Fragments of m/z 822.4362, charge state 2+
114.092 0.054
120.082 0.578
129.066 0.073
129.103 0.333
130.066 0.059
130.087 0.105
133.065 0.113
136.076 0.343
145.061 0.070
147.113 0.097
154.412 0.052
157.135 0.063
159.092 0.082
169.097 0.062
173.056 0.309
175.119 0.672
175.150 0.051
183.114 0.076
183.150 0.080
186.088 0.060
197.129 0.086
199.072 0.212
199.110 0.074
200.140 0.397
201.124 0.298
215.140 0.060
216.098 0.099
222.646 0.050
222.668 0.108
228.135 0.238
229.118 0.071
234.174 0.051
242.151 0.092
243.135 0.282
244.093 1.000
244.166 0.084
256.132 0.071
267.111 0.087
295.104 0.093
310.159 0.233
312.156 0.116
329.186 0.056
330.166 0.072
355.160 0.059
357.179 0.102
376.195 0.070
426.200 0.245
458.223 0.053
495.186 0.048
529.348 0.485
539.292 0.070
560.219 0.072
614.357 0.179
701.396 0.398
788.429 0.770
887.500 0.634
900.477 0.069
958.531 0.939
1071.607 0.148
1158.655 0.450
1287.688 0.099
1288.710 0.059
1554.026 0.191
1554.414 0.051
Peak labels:
175.119 → y1 +R
529.348 → y4 +LQL
701.396 → y6 +GD
788.429 → y7 +S
887.500 → y8 +V
958.531 → y9 +A
1071.607 → y10 +L
1158.655 → y11 +S
1287.688 → y12 +E
173.056 → b2 +DG
244.093 → b3 +A
357.179 → b4 +L
145.061 → a2
216.098 → a3
129.066 → int(GA)
183.114 → int(SL-H2O)
201.124 → int(SL)
215.140 → int(LE-CO)
229.118 → int(DL)
242.151 → int(LQ)
243.135 → int(LE)
312.156 → int(LES-H2O)
330.166 → int(LES)
Rank 1: DGALESLAVSGDLQLR (confidence 99%)
Chemical formula: C69H118N20O26
Calculated monoisotopic mass: 1642.8526 Da
Share of listed intensity explained: 59%
Backbone bonds with an ion: 11 of 15
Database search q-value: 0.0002
Taxon: Sordaria macrospora
Observed mass: 1642.858 Da
Order not shown by the fragments: D1-G2, G11-D12, L13-L15

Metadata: The specimen is from Sordaria macrospora. Sample details: material: mycelium, biotin affinity-enriched proteins; medium: Biomalt maize medium. The protease used was trypsin. The instrument was Q Exactive HF. Peaks come from MaxQuant's processed lists, in which most multiply charged fragments are given as 1+.